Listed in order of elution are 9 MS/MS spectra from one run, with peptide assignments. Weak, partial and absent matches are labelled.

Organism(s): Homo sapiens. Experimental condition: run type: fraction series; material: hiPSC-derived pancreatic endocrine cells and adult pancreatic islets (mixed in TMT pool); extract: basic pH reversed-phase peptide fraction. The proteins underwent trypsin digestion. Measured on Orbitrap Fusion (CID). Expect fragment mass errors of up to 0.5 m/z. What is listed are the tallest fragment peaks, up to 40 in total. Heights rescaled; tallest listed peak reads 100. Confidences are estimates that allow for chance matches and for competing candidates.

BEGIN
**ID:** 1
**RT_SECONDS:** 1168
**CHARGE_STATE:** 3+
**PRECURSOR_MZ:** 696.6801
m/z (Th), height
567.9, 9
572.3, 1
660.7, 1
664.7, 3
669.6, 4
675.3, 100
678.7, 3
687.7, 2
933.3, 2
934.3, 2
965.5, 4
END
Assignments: y3 at 572.3
Peptide: (+229.16)-YC(+57.02)NC(+57.02)NSSM(+15.99)PRPVK(+229.16) via the M+1 peak (prob. 50%) or (+229.16)-YC(+57.02)NC(+57.02)NSSMP(+15.99)RPVK(+229.16) via the M+1 peak (prob. 5%) or something else (prob. 45%)
Observed mass: 2087.018 Da (M+1 peak)

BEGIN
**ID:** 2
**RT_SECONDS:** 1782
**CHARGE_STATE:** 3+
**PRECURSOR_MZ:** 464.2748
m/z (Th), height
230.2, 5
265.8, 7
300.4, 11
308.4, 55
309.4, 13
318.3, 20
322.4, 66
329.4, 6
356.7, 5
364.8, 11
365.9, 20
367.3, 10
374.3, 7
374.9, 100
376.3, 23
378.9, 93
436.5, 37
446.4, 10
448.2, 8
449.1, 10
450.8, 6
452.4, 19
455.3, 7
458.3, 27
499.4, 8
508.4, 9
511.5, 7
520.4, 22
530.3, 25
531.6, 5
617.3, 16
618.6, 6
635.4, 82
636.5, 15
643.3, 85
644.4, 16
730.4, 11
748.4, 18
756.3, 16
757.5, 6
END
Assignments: b2++ at 265.8; y4++ at 318.3; b3++ at 322.4; y5-H2O++ at 365.9; b1 at 367.3; y5++ at 374.9; y1 at 376.3; b4++ at 378.9; b5++ at 436.5; precursor-H2O+++ at 458.3; b7-H2O++ at 499.4; b7++ at 508.4; y3 at 520.4; b2 at 530.3; y4-H2O at 617.3; y4 at 635.4; y4 iso1 at 636.5; b3 at 643.3; b3 iso1 at 644.4; y5 at 748.4
Peptide: (+229.16)-HYILN(+0.98)GSK(+229.16) (prob. 99%)
Monoisotopic mass: 1389.8022 Da | Observed mass: 1389.803 Da

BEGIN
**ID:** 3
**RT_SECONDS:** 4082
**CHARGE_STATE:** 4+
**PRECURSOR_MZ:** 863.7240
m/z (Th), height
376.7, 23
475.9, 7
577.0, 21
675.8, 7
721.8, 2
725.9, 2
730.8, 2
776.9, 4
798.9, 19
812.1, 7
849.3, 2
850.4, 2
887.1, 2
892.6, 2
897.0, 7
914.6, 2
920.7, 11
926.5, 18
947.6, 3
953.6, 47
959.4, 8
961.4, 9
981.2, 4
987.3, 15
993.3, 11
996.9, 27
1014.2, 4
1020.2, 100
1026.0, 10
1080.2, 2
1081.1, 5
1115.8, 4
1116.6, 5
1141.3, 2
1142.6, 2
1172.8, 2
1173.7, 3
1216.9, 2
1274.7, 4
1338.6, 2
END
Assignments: y1 at 376.7; y4 at 675.8; y12++ at 730.8; y5 at 776.9
Peptide: (+229.16)-AQ(+0.98)GPAASAEEPK(+229.16)PVEAPAANSDQTVTVK(+229.16) (prob. 50%) or something else (prob. 50%)
Observed mass: 3450.867 Da

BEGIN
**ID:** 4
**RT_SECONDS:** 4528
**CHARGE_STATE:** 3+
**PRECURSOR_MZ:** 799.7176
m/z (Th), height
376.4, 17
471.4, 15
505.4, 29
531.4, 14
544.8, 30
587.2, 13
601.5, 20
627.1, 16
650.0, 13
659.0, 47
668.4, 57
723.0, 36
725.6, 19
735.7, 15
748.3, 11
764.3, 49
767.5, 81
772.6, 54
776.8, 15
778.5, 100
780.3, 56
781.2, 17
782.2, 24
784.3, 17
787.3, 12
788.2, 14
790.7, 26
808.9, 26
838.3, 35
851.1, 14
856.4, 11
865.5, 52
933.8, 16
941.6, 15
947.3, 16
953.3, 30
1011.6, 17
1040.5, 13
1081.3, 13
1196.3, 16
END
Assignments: y1 at 376.4; b6++ at 471.4; y2 at 505.4; b2 at 531.4; b7++ at 544.8; b8++ at 601.5; b9++ at 659.0; y3 at 668.4; b10++ at 723.0; b11++ at 780.3; b12++ at 808.9; y5 at 838.3; b13-H2O++ at 856.4; b13++ at 865.5; y14++ at 933.8; b6 at 941.6; b14++ at 947.3; y6 at 953.3; b15++ at 1011.6; y7 at 1081.3
Peptide: (+229.16)-WN(+0.98)GHTDM(+15.99)IDQDGLYEK(+229.16) (prob. 95%)
Monoisotopic mass: 2396.1360 Da | Protein match: Prenylcysteine oxidase 1 (PCYOX1, Q9UHG3) | Observed mass: 2396.131 Da

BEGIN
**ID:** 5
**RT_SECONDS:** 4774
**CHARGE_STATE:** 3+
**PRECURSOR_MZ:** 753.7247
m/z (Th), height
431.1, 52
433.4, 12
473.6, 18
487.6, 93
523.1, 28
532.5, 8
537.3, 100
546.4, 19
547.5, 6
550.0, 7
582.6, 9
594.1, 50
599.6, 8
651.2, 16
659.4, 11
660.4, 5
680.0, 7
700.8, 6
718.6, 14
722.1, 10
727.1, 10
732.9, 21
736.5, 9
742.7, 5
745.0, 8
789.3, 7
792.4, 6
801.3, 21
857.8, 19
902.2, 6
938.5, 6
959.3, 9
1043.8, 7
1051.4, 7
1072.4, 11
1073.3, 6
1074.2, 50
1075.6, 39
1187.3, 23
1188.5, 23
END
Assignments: b5++ at 431.1; b6++ at 487.6; y12++ at 594.1; b9++ at 651.2; y7 at 659.4; y7 iso1 at 660.4; y14++ at 700.8; b4-H2O or b11-H2O++ at 727.1; b11++ at 736.5; b4 at 745.0; b12++ at 801.3; b13++ at 857.8; y9 at 902.2; y10 at 959.3; b7 at 1072.4; b7 iso1 at 1073.3; y11 at 1074.2; y12 at 1187.3
Peptide: (+229.16)-SQHYDLVLN(+0.98)GNEIGGGSIR (prob. 95%)
Monoisotopic mass: 2258.1494 Da | Protein match: Aspartate--tRNA ligase, mitochondrial (DARS2, Q6PI48) | Observed mass: 2258.152 Da

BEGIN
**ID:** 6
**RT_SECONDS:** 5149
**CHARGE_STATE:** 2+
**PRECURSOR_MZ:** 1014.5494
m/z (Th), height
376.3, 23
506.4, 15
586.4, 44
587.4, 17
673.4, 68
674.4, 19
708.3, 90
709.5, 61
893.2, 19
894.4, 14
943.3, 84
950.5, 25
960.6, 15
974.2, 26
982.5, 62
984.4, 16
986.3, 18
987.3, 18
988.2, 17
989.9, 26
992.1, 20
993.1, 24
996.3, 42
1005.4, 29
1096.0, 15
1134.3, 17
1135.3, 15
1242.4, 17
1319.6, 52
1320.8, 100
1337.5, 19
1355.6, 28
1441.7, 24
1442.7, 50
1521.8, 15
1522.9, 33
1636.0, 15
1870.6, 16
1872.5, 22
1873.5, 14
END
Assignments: y1 at 376.3; b2 at 506.4; y3 at 586.4; y3 iso1 at 587.4; y4 at 673.4; y4 iso1 at 674.4; b4 at 708.3; precursor-H2O++ at 1005.4; b9 at 1242.4; y10 at 1320.8; b10-H2O at 1337.5; b10 at 1355.6; b11 at 1442.7; b12-H2O at 1521.8; y12 at 1522.9; y13 at 1636.0
Peptide: (+229.16)-YISDGQ(+0.98)C(+57.02)TSISPLK(+229.16) (prob. 55%) or (+229.16)-YISDGQC(+57.02)TSISPLK(+229.16) via the M+1 peak (prob. 35%)
Protein match: Sclerostin domain-containing protein 1 (SOSTDC1, Q6X4U4) | Observed mass: 2027.084 Da

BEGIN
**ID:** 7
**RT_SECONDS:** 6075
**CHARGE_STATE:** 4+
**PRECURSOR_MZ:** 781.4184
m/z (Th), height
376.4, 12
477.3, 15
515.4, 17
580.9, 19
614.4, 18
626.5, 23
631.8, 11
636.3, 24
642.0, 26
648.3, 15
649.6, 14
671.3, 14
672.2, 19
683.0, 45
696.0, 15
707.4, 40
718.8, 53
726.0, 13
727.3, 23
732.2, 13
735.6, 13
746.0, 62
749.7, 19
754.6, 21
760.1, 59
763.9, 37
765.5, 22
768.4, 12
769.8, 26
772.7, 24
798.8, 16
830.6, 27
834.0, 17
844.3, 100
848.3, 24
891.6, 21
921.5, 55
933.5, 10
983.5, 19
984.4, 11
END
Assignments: y4 at 477.3; b5++ at 515.4; y5 at 614.4; b9++ at 707.4; y14++ at 718.8; y6 at 727.3; b10++ or y22-H2O+++ at 735.6; b11++ at 763.9; y15++ at 798.8; b12++ at 844.3
Peptide: (+229.16)-ALK(+229.16)EELQAAGGC(+57.02)PGPAGDTLLHC(+57.02)AAR via the M+1 peak (prob. 85%) or (+229.16)-ALK(+229.16)EELQ(+0.98)AAGGC(+57.02)PGPAGDTLLHC(+57.02)AAR (prob. 5%)
Monoisotopic mass: 3120.6214 Da | Protein match: Ankyrin repeat domain-containing protein 16 (ANKRD16, Q6P6B7) | Observed mass: 3121.644 Da (M+1 peak)

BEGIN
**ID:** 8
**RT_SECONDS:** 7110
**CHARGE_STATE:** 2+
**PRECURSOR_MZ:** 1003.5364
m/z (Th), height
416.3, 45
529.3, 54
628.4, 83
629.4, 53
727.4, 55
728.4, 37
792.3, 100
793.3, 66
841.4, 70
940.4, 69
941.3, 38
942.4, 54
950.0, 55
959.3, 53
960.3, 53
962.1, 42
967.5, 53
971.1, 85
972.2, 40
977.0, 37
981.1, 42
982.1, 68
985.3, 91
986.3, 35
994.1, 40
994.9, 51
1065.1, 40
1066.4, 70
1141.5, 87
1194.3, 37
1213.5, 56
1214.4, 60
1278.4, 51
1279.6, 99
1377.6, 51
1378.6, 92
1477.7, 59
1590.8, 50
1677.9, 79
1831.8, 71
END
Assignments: b2 at 416.3; b3 at 529.3; b4 at 628.4; b5 at 727.4; b6 at 841.4; y9 at 1066.4; y11 at 1279.6; y12 at 1378.6; y13 at 1477.7; y14 at 1590.8; y15 at 1677.9; b15 at 1831.8
Peptide: (+229.16)-VSLVVNVASDC(+57.02)Q(+0.98)LTDR (prob. 60%) or (+229.16)-VSLVVNVASDC(+57.02)QLTDR via the M+1 peak (prob. 30%) or something else (prob. 10%)
Protein match: Probable glutathione peroxidase 8 (GPX8, Q8TED1) | Observed mass: 2005.058 Da

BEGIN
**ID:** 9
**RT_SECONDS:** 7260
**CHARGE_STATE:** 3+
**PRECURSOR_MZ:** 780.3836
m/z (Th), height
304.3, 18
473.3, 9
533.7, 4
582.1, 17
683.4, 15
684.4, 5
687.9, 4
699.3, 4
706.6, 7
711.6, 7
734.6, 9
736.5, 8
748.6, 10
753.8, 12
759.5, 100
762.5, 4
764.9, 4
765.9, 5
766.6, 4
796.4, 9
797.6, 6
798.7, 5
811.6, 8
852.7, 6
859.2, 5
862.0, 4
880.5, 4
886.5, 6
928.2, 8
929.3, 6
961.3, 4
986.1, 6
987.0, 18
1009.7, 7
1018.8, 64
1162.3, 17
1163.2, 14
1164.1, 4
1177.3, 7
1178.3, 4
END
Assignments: y2 at 304.3; b3 at 473.3; y9++ at 582.1; b5 at 683.4; b5 iso1 at 684.4; b6 at 796.4; y7 at 928.2; y7 iso1 at 929.3; b16++ at 1018.8; y9 at 1162.3; y9 iso1 at 1163.2
Peptide: (+229.16)-N(+0.98)GAPIIM(+15.99)SFPHFYQADER (prob. 95%)
Monoisotopic mass: 2338.1255 Da | Protein match: Lysosome membrane protein 2 (SCARB2, Q14108) | Observed mass: 2338.129 Da